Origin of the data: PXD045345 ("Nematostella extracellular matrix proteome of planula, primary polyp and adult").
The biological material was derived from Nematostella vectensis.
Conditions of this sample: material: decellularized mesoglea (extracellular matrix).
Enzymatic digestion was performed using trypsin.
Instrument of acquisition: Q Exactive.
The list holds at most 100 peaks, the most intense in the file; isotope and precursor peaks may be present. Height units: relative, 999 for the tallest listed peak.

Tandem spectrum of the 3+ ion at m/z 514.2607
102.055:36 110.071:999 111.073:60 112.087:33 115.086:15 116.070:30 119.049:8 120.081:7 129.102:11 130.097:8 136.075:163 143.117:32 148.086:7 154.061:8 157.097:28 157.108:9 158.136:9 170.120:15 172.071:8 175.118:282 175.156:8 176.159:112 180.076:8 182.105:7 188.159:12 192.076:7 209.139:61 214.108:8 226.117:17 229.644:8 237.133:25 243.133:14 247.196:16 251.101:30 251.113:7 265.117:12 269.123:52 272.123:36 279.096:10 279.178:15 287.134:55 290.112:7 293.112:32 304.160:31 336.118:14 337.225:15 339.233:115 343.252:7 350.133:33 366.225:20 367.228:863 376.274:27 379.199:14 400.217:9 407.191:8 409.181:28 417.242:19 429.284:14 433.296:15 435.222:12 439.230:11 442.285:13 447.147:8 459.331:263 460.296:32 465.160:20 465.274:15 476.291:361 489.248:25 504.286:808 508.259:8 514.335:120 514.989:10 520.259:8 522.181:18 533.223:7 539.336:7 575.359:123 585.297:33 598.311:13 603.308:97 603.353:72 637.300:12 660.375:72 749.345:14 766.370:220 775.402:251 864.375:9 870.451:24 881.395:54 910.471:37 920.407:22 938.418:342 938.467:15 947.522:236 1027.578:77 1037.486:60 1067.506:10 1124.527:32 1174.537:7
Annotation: 175.118 -> y1+ +R, 304.160 -> y2+ +E, 417.242 -> y3+ +I, 603.308 -> y5+ +EG, 766.370 -> y6+ +Y, 881.395 -> y7+ +D, 938.418 -> y8+ +G, 1037.486 -> y9+ +V, 1174.537 -> y10+ +H, 367.228 -> b1+ +[+229.1629]-H, 504.286 -> b2+ +H, 603.353 -> b3+ +V, 660.375 -> b4+ +G, 775.402 -> b5+ +D, 938.467 -> b6+ +Y, 1067.506 -> b7+ +E, 1124.527 -> b8+ +G, 157.108 -> y1-H2O+, 287.134 -> y2-NH3+, 400.217 -> y3-NH3+, 585.297 -> y5-H2O+, 749.345 -> y6-NH3+, 864.375 -> y7-NH3+, 920.407 -> y8-H2O+, 379.199 -> b5-H2O++, 339.233 -> a1+, 476.291 -> a2+, 575.359 -> a3+, 910.471 -> a6+, 508.259 -> parent-H2O+++, 129.102 -> int. VG-CO, 157.097 -> int. VG, 209.139 -> int. HV-CO, 237.133 -> int. HV, 243.133 -> int. IE, 251.101 -> int. DY-CO, 265.117 -> int. YE-CO, 272.123 -> int. VGD, 279.096 -> int. DY, 293.112 -> int. YE, 336.118 -> int. GDY, 350.133 -> int. YEG, 409.181 -> int. HVGD, 465.160 -> int. GDYE, 102.055 -> immonium E, 110.071 -> immonium H, 112.087 -> immonium R-NH3, 136.075 -> immonium Y, 111.073 -> immonium H 13C
Peptide call: [+229.1629]-HHVGDYEGIER
Assignment confidence: almost certain, 99%
Competing matches: none
Monoisotopic mass: 1539.7633 Da | Precursor mass error: -2.0 ppm | Share of listed intensity explained: 80% | Backbone bonds with an ion: 10 of 10 | From protein: Kinesin-like protein (NEMVEDRAFT_v1g128732, A7SRC3) | Position in protein: 143-153 | Protein's organism: Nematostella vectensis | Residues the ladder does not order: none